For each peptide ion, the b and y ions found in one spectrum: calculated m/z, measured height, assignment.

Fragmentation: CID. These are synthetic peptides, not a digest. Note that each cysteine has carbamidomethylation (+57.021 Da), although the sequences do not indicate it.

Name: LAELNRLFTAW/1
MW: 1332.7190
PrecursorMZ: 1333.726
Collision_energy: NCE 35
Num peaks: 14
427.2551 1 b4
524.2504 2 y4
541.2980 2 b5
637.3344 2 y5
697.3992 24 b6
793.4355 17 y6
810.4832 9 b7
907.4785 7 y7
957.5516 9 b8
1020.5625 100 y8
1058.5994 11 b9
1129.6365 58 b10
1149.6051 10 y9
1220.6422 6 y10

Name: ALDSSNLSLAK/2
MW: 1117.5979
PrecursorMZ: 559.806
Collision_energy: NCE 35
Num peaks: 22
185.1284 13 b2
218.1499 5 y2
300.1554 10 b3
323.2001 1 y6(2+)
331.2340 6 y3
387.1874 6 b4
410.2322 1 y8(2+)
418.2660 19 y4
467.7456 6 y9(2+)
474.2195 4 b5
524.2877 5 y10(2+)
531.3501 6 y5
588.2624 2 b6
645.3930 11 y6
701.3464 9 b7
732.4250 14 y7
788.3785 4 b8
819.4570 24 y8
901.4625 6 b9
934.4840 100 y9
972.4996 7 b10
1047.5681 1 y10

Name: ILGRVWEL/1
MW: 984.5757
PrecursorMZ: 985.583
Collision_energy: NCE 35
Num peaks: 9
440.2980 14 b4
447.2238 1 y3
539.3664 4 b5
546.2922 1 y4
702.3933 1 y5
725.4457 14 b6
759.4148 6 y6
854.4883 70 b7
872.4988 100 y7

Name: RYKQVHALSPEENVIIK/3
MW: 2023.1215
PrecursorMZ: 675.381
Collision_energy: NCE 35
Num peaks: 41
260.1969 6 y2
293.6998 1 y5(2+)
320.1717 2 b2
338.2005 1 b5(2+)
358.2211 1 y6(2+)
373.2809 6 y3
406.7299 32 b6(2+)
422.7424 1 y7(2+)
442.2485 55 b7(2+)
448.2667 2 b3
471.2687 24 y8(2+)
472.3493 6 y4
498.7905 64 b8(2+)
514.7848 7 y9(2+)
542.3065 83 b9(2+)
571.3268 1 y10(2+)
576.3253 6 b4
586.3923 7 y5
590.8329 4 b10(2+)
606.8453 1 y11(2+)
655.3542 16 b11(2+)
715.4349 7 y6
719.8755 12 b12(2+)
724.9090 3 y13(2+)
776.8970 36 b13(2+)
812.4526 19 b6
826.4312 68 b14(2+)
844.4775 7 y7
882.9732 76 b15(2+)
883.4897 76 b7
934.5175 4 y16(2+)
939.5153 29 b16(2+)
941.5302 100 y8
996.5737 5 b8
1028.5623 69 y9
1083.6058 5 b9
1141.6464 31 y10
1180.6586 1 b10
1212.6835 17 y11
1349.7423 1 y12
1438.7438 1 b12

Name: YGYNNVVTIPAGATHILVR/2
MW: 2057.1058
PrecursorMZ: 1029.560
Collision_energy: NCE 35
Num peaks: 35
384.1554 2 b3
387.2714 4 y3
469.2825 1 y9(2+)
498.1983 3 b4
500.3555 6 y4
574.3510 1 y11(2+)
612.2413 7 b5
637.4144 9 y5
674.4090 2 y13(2+)
711.3097 14 b6
738.4621 13 y6
809.4992 9 y7
810.3781 18 b7
836.4281 3 b16(2+)
866.5207 15 y8
911.4258 9 b8
919.5178 7 y17(2+)
937.5578 9 y9
942.5043 4 b18(2+)
948.0285 8 y18(2+)
1034.6106 100 y10
1147.6946 30 y11
1192.5997 2 b11
1248.7423 62 y12
1249.6212 43 b12
1320.6583 2 b13
1347.8107 56 y13
1421.7059 1 b14
1446.8792 7 y14
1558.7649 3 b15
1560.9220 3 y15
1671.8489 3 b16
1674.9650 2 y16
1784.9330 2 b17
1884.0015 7 b18